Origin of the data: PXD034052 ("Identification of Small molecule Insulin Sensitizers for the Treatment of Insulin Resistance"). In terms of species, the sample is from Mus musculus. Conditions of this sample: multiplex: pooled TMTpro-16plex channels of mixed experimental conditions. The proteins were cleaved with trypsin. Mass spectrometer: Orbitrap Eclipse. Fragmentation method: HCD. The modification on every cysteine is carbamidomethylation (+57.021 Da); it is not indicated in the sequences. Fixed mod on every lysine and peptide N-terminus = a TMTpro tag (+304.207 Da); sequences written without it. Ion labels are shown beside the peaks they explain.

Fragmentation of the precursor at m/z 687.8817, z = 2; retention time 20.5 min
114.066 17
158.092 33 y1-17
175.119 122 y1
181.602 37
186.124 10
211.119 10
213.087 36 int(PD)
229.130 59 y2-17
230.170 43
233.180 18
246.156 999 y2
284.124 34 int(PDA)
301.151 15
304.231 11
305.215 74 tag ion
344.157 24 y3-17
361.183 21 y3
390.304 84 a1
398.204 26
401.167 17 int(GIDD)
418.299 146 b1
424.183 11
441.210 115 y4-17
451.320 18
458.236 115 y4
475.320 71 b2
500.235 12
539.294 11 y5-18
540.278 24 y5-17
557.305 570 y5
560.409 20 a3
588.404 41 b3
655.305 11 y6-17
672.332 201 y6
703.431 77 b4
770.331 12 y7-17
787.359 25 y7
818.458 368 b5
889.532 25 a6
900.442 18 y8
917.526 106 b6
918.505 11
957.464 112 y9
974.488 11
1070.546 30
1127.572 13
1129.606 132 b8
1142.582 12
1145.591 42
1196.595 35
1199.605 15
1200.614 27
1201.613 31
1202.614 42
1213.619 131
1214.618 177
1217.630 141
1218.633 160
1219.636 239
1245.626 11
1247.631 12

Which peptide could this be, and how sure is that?
IGIDDVPDAR, very high

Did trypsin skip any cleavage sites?
No missed cleavages.

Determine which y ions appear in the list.
y1, y2, y3, y4, y5, y6, y7, y8 and y9.

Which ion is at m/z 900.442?
m/z 900.442 corresponds to y8, i.e. the last 8 residues (IDDVPDAR), charge 1+.

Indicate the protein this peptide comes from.
Disabled homolog 2 (Dab2, P98078), residues 55 to 64.